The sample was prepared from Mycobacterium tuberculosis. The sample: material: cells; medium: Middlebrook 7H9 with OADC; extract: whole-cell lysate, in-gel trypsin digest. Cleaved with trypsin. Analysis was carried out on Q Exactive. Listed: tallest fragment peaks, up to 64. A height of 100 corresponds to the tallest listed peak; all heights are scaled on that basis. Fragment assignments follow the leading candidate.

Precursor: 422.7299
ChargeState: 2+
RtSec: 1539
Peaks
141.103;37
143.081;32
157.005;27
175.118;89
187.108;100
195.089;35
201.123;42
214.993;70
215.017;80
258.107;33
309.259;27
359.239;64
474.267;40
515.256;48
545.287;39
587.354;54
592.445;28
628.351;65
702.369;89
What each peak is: 175.118 is y1, 359.239 is y3, 474.267 is y4, 587.354 is y5, 702.369 is y6, 143.081 is b2, 258.107 is b3
Matches:
  AADLDLAR: very strong
Share of listed intensity explained: 40% | Cleavages seen: 5 of 7 | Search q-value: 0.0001 | Protein match: Malonyl CoA-acyl carrier protein transacylase (fabD, P9WNG5) | Protein positions: 36-43 | Taxon: Mycobacterium tuberculosis | Observed mass: 843.445 Da